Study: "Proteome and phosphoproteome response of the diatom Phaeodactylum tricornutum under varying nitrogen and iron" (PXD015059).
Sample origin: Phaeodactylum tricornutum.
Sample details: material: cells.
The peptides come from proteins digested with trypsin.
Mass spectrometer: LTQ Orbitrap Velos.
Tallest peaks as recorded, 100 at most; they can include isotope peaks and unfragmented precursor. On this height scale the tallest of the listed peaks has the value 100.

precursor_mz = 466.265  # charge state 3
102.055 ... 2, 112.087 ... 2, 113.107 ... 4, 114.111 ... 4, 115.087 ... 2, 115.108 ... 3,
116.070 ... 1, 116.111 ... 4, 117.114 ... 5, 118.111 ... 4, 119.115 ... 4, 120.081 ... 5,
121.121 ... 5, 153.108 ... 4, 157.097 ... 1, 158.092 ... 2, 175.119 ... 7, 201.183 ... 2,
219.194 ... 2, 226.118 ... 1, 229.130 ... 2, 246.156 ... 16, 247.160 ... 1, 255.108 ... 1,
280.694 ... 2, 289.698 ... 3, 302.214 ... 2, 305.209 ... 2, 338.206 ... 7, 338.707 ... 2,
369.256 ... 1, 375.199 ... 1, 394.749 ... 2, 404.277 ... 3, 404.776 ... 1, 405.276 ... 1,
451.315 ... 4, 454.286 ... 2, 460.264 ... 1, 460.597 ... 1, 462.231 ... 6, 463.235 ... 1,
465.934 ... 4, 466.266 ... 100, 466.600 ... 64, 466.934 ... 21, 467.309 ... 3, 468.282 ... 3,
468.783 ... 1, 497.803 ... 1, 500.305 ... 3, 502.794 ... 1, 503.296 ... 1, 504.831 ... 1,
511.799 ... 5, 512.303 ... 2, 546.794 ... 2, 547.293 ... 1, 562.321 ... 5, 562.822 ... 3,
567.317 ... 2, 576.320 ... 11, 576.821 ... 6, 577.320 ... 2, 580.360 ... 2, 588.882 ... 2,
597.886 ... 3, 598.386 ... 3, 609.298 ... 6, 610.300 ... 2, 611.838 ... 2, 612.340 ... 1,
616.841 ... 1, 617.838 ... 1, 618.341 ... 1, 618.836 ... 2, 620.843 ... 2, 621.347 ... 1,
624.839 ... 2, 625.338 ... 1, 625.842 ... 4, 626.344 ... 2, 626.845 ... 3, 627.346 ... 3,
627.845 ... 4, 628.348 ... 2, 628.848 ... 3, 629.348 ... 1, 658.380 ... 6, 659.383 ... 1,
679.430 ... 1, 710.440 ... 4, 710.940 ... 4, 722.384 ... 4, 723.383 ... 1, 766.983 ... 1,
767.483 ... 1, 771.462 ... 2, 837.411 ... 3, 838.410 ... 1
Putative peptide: [iTRAQ8plex]-VRDLFSEAR (prob. 99%)
Modifications: an iTRAQ 8-plex tag on the N-terminus
Formula: C54[13C]7H101N18[15N]O18
Explained intensity: 75%
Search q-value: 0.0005
Protein: AAA+ ATPase domain-containing protein (PTTT1_LOCUS34057, A0A8J9X6W8)
Protein positions: 195-203
Taxon: Phaeodactylum tricornutum
Observed mass: 1395.773 Da
Annotation: 175.119 [y1], 246.156 [y2], 375.199 [y3], 462.231 [y4], 609.298 [y5], 722.384 [y6], 837.411 [y7], 404.277 [b1], 280.694 [b2++], 338.206 [b3++], 394.749 [b4++], 468.282 [b5++], 511.799 [b6++], 576.320 [b7++], 611.838 [b8++], 158.092 [y1-NH3], 229.130 [y2-NH3], 658.380 [b3-NH3], 771.462 [b4-NH3], 502.794 [b6-H2O++], 567.317 [b7-H2O++], 460.264 [parent-H2O+++], 466.266 [parent+++], 102.055 [imm. E], 112.087 [imm. R-NH3], 113.107 [reporter], 114.111 [reporter], 115.108 [reporter], 116.111 [reporter], 117.114 [reporter], 118.111 [reporter], 119.115 [reporter], 121.121 [reporter], 247.160 [y2 isotope], 338.707 [b3++ isotope], 460.597 [parent-H2O+++ isotope], 463.235 [y4 isotope], 466.600 [parent+++ isotope], 466.934 [parent+++ 2nd isotope], 468.783 [b5++ isotope], 503.296 [b6-H2O++ isotope], 512.303 [b6++ isotope], 576.821 [b7++ isotope], 577.320 [b7++ 2nd isotope], 610.300 [y5 isotope], 612.340 [b8++ isotope], 659.383 [b3-NH3 isotope], 723.383 [y6 isotope], 838.410 [y7 isotope]